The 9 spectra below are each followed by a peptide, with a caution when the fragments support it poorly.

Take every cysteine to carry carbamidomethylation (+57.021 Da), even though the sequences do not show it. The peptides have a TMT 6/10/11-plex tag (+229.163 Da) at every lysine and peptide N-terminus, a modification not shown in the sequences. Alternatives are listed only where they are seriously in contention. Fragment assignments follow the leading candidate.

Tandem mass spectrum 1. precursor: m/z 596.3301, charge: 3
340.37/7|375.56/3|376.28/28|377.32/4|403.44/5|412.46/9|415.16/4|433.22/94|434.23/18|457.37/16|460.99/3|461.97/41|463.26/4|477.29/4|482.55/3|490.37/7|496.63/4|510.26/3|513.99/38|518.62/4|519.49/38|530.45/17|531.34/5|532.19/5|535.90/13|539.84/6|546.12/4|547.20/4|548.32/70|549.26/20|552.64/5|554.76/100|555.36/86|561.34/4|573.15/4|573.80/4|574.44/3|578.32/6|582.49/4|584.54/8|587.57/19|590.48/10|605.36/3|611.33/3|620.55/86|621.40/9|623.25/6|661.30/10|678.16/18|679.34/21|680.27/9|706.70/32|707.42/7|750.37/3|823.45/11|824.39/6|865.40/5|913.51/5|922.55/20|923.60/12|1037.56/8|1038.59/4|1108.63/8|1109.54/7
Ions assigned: y1+ 376.28; y1+ isotope 377.32; y2+ or b6++ 433.22; y6++ or b7++ 461.97; a3+ 490.37; precursor-H2O+++ 590.48; b4+ 605.36; b10++ 678.16; y10++ 679.34; b11++ 706.70; y6+ or b7+ 922.55
What it could be:
#1 SNSSFLGFERGK (0.40)
#2 anything else (0.60)

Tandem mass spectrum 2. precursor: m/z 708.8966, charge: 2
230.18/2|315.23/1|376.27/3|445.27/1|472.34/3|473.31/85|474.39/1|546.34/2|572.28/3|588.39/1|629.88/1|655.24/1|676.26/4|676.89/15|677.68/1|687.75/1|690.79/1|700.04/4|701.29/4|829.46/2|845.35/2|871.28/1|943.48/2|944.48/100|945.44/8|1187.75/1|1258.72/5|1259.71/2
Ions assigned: no ion series assigned
What it could be: none found

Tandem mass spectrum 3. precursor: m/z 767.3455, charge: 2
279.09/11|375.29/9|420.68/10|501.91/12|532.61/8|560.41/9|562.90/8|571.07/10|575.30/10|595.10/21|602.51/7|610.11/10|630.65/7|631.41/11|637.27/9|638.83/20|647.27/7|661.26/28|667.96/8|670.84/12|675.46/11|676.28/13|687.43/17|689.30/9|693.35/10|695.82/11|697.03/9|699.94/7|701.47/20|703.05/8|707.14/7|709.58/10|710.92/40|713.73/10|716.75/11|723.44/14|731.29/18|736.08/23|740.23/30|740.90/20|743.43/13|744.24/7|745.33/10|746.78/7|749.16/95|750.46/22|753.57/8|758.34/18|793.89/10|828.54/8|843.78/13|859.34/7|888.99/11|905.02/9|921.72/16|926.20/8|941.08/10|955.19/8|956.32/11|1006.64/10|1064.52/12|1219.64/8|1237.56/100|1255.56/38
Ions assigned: no ion series assigned
What it could be: unidentified

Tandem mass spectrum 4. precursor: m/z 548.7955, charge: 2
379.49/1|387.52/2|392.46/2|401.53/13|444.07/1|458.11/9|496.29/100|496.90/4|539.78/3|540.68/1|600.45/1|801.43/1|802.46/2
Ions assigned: no ion series assigned
What it could be: not identified

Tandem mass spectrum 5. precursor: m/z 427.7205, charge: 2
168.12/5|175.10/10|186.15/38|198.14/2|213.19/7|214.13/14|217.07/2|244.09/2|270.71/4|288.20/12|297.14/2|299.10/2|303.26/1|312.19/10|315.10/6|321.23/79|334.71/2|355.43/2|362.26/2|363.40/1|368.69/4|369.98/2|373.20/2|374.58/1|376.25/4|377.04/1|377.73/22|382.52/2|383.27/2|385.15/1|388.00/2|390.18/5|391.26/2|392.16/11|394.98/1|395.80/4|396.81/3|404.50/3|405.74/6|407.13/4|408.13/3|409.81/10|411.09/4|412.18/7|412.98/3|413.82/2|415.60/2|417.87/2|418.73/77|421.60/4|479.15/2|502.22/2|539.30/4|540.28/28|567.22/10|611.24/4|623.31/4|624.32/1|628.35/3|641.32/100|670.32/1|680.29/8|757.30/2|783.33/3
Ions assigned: no ion series assigned
What it could be: unidentified

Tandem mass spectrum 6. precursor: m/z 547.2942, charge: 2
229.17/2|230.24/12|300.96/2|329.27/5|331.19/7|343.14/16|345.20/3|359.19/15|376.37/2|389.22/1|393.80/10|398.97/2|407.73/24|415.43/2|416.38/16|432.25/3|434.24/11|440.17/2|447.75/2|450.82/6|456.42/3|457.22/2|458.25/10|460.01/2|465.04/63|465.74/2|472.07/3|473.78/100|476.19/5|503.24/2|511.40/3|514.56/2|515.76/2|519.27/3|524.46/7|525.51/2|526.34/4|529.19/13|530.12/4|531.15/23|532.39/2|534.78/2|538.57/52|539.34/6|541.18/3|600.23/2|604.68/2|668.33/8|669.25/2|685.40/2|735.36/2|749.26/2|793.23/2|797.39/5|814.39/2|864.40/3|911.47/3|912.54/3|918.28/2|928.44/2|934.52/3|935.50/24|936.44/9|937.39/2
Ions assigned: no ion series assigned
What it could be: unknown

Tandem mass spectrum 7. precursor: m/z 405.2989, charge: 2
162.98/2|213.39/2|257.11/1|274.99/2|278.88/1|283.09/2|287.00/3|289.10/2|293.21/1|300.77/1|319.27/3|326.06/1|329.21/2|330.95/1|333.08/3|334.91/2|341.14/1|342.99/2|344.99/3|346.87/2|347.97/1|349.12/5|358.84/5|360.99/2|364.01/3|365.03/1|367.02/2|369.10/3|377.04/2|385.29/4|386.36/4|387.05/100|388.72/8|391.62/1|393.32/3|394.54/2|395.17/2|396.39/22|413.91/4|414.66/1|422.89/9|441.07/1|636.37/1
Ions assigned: no ion series assigned
What it could be: no confident match

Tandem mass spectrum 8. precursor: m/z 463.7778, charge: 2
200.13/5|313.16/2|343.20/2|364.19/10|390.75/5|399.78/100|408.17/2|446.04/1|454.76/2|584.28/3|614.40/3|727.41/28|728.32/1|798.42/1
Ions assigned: no ion series assigned
What it could be: no reliable match

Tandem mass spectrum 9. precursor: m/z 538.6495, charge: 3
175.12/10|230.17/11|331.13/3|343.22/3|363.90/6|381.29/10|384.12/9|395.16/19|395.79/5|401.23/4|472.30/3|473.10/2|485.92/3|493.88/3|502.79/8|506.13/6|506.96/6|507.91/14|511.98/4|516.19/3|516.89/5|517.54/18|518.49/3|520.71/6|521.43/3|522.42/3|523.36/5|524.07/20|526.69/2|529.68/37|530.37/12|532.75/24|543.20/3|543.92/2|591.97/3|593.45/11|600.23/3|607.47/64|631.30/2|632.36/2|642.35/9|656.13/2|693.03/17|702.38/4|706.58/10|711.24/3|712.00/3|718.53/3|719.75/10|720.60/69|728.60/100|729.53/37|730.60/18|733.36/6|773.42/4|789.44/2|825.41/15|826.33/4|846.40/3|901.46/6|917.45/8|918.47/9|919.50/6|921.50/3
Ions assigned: y1+ 175.12; y8+++ or b3++ 395.16; y3+ 401.23; b5++ 507.91; y4+ 529.68; precursor-H2O+++ 532.75; y8++ 591.97; b7++ 607.47; y9++ 642.35; b8++ 656.13; b9++ 720.60; y6+ 728.60; y6+ isotope 729.53; y7+ 825.41; y7+ isotope 826.33
What it could be:
#1 TTKPQAQPER (0.98)
Precursor error: -2.2 ppm

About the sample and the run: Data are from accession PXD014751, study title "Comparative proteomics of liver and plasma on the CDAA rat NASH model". The origin of the sample is Rattus norvegicus. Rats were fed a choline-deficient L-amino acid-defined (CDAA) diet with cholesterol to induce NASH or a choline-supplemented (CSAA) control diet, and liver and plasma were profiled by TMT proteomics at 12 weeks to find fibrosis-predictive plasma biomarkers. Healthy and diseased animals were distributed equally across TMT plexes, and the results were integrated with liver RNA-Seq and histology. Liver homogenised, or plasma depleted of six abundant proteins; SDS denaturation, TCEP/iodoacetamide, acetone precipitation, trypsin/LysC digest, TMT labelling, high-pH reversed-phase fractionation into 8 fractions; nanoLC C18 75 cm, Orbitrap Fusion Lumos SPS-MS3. Sample conditions: strain: Han Wistar (RjHan:WI); time: 12 weeks on diet; diet: CDAA and CSAA animals mixed in one TMT plex. Proteolytic enzyme: trypsin. The peptide ions were fragmented by CID; the mass spectrometer was Orbitrap Fusion Lumos. Fragment masses are of low resolution, good to about 0.5 m/z.